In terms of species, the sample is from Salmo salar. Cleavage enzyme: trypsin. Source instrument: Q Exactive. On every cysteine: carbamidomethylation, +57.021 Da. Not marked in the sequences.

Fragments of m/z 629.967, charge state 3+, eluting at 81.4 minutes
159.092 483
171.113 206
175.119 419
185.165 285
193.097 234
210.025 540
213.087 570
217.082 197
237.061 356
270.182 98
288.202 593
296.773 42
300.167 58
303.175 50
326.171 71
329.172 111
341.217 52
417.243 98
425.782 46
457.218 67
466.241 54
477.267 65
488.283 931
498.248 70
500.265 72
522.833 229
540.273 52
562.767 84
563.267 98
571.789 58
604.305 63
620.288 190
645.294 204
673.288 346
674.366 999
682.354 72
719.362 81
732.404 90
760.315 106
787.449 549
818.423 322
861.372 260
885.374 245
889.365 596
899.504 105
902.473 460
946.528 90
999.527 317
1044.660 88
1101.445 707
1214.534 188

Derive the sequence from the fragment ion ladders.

The precursor sits at m/z 629.967 with charge 3+, so the neutral mass is 1886.879 Da.

y ions in order from the C-terminus, measured from water plus a proton (19.018):
y1 175.119: +156.101 = R
y2 288.202: +113.083 = L/I
y3 417.243: +129.041 = E
y4 488.283: +71.040 = A
y5 674.366: +186.083 = W
y6 787.449: +113.083 = L/I
y7 902.473: +115.024 = D
y8 999.527: +97.054 = P
Intact peptide (MH+) less the final y ion: 888.36 = residues not identified by this step

b ladder, read from the N-terminal end, beginning with a proton (1.007):
b2 217.082: +216.075 = a gap that fits D + T, or E + S (order open)
b ion 673.288: +456.206 = residues not identified by this step
b ion 760.315: +87.027 = S
b ion 889.365: +129.050 = E
b ion 1101.445: +212.080 = a gap that fits D + P (order open)
b ion 1214.534: +113.089 = L/I

Result: [216.075][456.206]SEPDLWAELR, incomplete where a mass is shown. Any L could be I.

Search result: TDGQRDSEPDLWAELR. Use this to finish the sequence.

216.075: TD, 216.075 by calculation
456.206: GQRD, 456.208 by calculation
Calculated mass 1886.876 Da; observed 1886.879 Da.

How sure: high
Explained peaks:
175.119 y1
288.202 y2
417.243 y3
488.283 y4
674.366 y5
787.449 y6
902.473 y7
999.527 y8
500.265 y8^2
217.082 b2
673.288 b6
760.315 b7
889.365 b8
1101.445 b10
1214.534 b11
329.172 y5-NH3^2
645.294 a6
861.372 a8
213.087 int PD
326.171 int PDL
457.218 int DGQR
159.092 immonium W